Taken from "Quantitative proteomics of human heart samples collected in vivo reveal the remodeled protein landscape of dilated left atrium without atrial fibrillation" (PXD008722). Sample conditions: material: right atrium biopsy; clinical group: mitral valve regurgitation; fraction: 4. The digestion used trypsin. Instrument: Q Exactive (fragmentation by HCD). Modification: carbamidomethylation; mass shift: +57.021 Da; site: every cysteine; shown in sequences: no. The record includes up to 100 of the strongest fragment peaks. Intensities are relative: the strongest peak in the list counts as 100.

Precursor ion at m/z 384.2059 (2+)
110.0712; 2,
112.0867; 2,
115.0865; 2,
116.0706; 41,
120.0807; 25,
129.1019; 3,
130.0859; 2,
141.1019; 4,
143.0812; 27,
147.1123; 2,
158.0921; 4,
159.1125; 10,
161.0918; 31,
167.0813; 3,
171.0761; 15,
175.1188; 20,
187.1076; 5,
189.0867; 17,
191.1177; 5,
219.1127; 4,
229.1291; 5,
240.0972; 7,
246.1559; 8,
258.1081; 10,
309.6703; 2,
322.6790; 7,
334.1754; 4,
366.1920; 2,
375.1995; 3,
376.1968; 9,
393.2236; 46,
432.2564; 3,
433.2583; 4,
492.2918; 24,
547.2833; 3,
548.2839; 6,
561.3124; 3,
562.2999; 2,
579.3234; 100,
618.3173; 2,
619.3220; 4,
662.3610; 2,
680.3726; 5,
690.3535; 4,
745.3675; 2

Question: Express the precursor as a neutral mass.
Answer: 766.397 Da. Working: subtract the proton mass 1.00728 from the m/z, then multiply by 2.

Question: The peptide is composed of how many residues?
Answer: Length: 7 residues.

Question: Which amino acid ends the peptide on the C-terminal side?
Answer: That is arginine (R).

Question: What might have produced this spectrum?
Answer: STSVFAR
Confidence in the match: near certain

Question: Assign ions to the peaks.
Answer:
579.3234	y5
393.2236	y3
161.0918	a2
120.0807	Imm-F
492.2918	y4
175.1188	y1
189.0867	b2
171.0761	b2-H2O
258.1081	b3-H2O
159.1125	internal SV-CO
376.1968	y3-NH3
246.1559	y2
191.1177	internal FA-CO
229.1291	y2-NH3
680.3726	y6
187.1076	internal SV
158.0921	y1-NH3
219.1127	internal FA
334.1754	internal SVF
561.3124	y5-H2O
375.1995	precursor-H2O++
112.0867	Imm-R-NH3
662.3610	y6-H2O
562.2999	y5-NH3

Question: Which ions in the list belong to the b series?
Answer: b2.

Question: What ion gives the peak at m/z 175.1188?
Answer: The peak at m/z 175.1188 belongs to y1, i.e. the last residue (R), charge 1+.

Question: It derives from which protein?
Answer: von Willebrand factor (VWF, P04275), residues 230 to 236.

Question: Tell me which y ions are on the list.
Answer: y1, y2, y3, y4, y5 and y6.